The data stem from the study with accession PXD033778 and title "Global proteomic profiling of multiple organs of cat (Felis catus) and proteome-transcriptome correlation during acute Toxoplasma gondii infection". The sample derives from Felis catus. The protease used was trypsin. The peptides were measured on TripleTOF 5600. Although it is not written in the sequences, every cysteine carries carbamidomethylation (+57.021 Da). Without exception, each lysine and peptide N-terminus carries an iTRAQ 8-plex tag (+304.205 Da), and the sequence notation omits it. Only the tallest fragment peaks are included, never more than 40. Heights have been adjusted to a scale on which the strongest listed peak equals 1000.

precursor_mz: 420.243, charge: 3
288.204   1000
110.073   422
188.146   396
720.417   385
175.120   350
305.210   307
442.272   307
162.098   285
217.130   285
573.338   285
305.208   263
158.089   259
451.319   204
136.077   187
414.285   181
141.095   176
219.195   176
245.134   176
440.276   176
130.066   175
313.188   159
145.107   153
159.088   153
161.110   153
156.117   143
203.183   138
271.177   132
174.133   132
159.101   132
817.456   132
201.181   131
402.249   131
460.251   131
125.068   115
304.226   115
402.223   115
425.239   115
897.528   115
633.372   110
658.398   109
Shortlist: {"HPFLGDLR": 0.99}
Mods: only the fixed ones; Theoretical neutral mass: 1257.7137 Da; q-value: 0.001; Protein's organism: Felis catus
Peak labels:
288.20 y2
110.07 immonium H
720.42 y6
175.12 y1
442.27 b1
573.34 y5
414.29 a1
271.18 y2-NH3
817.46 y7
460.25 y4
658.40 a3